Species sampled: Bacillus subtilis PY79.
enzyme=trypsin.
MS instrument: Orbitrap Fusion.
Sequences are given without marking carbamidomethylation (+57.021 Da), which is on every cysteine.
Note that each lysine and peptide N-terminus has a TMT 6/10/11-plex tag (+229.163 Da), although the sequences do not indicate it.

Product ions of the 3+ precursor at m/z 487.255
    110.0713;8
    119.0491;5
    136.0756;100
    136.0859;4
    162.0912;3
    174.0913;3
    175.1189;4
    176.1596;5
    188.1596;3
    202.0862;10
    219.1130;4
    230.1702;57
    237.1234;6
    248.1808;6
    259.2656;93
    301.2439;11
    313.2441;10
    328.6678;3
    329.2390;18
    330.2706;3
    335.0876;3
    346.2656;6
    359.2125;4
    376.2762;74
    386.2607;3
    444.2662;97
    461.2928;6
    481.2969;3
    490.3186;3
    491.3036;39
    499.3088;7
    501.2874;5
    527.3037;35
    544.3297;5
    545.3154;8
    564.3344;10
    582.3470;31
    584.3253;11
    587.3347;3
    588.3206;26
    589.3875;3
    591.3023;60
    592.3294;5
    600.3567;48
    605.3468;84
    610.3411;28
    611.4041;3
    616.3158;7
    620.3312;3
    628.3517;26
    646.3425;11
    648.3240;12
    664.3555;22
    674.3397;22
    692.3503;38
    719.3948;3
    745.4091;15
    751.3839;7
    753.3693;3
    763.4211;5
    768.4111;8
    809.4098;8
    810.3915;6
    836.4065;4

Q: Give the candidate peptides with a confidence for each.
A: VDM(+15.99)TYNDK
Certainty: confident
Other contenders: none in contention

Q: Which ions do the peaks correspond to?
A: immonium Y at 136.0756; cleaved tag at 230.1702; a1 at 301.2439; b1 at 329.2390; y1 at 376.2762; b2 at 444.2662; y2 at 491.3036; b3-CH4SO at 527.3037; y3-H2O at 587.3347; y3-NH3 at 588.3206; b3 at 591.3023; y3 at 605.3468; b4-CH4SO at 628.3517; a4 at 664.3555; b4-H2O at 674.3397; b4 at 692.3503; y4-NH3 at 751.3839; y4 at 768.4111

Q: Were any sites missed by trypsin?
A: Zero missed sites.

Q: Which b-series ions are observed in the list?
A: b1, b2, b3 and b4.